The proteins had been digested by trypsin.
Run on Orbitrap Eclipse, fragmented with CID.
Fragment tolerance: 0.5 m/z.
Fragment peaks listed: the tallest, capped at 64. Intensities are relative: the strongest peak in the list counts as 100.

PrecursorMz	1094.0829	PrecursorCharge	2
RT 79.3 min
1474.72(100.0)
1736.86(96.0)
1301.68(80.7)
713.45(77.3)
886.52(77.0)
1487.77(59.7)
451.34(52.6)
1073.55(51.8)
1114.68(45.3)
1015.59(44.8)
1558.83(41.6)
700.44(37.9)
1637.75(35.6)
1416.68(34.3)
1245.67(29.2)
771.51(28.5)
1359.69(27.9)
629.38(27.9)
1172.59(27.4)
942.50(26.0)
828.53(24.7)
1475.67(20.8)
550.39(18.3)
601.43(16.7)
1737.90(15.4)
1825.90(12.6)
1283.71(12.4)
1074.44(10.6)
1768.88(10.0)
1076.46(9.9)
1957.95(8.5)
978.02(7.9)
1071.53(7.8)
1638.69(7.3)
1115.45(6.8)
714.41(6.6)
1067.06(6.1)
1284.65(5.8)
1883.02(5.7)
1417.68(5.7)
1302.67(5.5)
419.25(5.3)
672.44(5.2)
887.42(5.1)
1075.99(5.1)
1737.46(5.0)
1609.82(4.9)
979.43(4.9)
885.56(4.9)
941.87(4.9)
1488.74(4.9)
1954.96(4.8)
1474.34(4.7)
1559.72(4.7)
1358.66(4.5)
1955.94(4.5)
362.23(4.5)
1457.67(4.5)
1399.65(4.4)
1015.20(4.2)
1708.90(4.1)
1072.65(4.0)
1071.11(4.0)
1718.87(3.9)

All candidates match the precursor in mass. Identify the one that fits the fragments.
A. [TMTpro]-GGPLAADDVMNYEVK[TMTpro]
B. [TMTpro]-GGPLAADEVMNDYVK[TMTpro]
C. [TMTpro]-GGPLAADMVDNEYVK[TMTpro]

Option B, [TMTpro]-GGPLAADEVMNDYVK[TMTpro]. Totals of matched b and y ions: 16 for A, 26 for B and 19 for C.

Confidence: 0.99
Fragment matches: 451.34 is y1, 550.39 is y2, 713.45 is y3, 828.53 is y4, 942.50 is y5, 1073.55 is y6, 1172.59 is y7, 1301.68 is y8, 1416.68 is y9, 1487.77 is y10, 1558.83 is y11, 1768.88 is y13, 1825.90 is y14, 362.23 is b1, 419.25 is b2, 629.38 is b4, 700.44 is b5, 771.51 is b6, 886.52 is b7, 1015.59 is b8, 1114.68 is b9, 1245.67 is b10, 1359.69 is b11, 1474.72 is b12, 1637.75 is b13, 1736.86 is b14, 1283.71 is y8-H2O, 1399.65 is y9-NH3, 1457.67 is b12-NH3, 1718.87 is b14-H2O, 601.43 is a4, 672.44 is a5, 1609.82 is a13, 1708.90 is a14, 714.41 is y3 M+1, 887.42 is b7 M+1, 1074.44 is y6 M+1, 1302.67 is y8 M+1, 1417.68 is y9 M+1, 1475.67 is b12 M+1, 1488.74 is y10 M+1, 1559.72 is y11 M+1, 1638.69 is b13 M+1